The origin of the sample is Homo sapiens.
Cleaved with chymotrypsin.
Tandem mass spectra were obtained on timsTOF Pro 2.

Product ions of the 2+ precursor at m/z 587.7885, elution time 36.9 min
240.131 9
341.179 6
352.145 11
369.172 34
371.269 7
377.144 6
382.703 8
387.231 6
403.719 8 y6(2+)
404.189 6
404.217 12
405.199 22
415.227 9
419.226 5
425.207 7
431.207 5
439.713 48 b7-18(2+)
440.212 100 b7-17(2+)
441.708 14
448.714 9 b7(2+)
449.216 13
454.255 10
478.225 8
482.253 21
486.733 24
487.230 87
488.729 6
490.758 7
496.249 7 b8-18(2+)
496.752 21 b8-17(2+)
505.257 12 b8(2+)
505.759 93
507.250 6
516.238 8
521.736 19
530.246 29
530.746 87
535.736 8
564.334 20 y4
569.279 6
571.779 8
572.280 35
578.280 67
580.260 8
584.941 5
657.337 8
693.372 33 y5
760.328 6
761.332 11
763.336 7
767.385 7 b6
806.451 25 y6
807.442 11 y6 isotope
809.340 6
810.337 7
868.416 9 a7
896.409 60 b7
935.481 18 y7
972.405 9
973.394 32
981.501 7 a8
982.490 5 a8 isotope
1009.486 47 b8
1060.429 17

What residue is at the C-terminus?
Phenylalanine, symbol F.

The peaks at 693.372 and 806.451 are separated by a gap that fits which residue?
With a residue mass of 113.084, leucine or isoleucine (L/I) matches the gap of 113.079.

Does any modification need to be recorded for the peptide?
Yes. Present: cyclisation to pyroglutamate on the N-terminus.

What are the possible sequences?
  [Gln->pyro-Glu]-QQELERELF (confidence 0.99)

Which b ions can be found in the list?
b6, b7 and b8.